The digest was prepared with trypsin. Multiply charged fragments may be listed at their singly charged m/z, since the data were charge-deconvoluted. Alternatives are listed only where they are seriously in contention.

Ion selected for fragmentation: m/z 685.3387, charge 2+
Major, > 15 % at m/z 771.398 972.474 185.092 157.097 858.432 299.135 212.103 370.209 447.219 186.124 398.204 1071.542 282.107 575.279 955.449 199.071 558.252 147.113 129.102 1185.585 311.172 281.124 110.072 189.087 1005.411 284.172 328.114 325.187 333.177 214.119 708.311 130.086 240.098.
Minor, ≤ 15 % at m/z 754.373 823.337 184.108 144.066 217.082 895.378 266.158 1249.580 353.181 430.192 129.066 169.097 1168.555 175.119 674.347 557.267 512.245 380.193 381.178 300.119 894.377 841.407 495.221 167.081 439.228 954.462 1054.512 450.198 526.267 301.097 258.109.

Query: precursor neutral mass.
M = (m/z − 1.00728) × 2 = 1368.663 Da.

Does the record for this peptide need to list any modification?
No, none.

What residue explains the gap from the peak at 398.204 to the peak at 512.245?
The gap comes to 114.041. The residue that fits is asparagine (N), residue mass 114.043.

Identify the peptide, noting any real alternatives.
1) SPNVNSPVQNGEK (almost certain, 99%)

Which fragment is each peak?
{"771.40": "y7", "972.47": "y9", "185.09": "b2", "157.10": "a2", "858.43": "y8", "299.14": "b3", "212.10": "PN internal", "370.21": "a4", "447.22": "y4", "186.12": "NV-CO internal", "398.20": "b4", "1071.54": "y10", "282.11": "b3-NH3", "575.28": "y5", "955.45": "y9-NH3", "558.25": "y5-NH3", "147.11": "y1", "129.10": "y1-H2O", "1185.59": "y11", "311.17": "PNV internal", "281.12": "b3-H2O", "325.19": "PVQ internal", "333.18": "y3", "214.12": "NV internal", "130.09": "y1-NH3", "754.37": "y7-NH3", "184.11": "PN-CO internal", "430.19": "y4-NH3", "1168.56": "y11-NH3", "674.35": "y6", "557.27": "y5-H2O", "512.25": "b5", "380.19": "b4-H2O", "381.18": "b4-NH3", "841.41": "y8-NH3", "495.22": "b5-NH3", "167.08": "b2-H2O", "439.23": "PVQN internal", "954.46": "y9-H2O", "1054.51": "y10-NH3"}

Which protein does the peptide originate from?
DNA mismatch repair protein (LOC118281706, A0A9R0DKA6, Spodoptera frugiperda), residues 36 to 48 (not unique: other genes encoding it, 1).

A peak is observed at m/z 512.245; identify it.
m/z 512.245 = b5; the first 5 residues (SPNVN), charge 1+.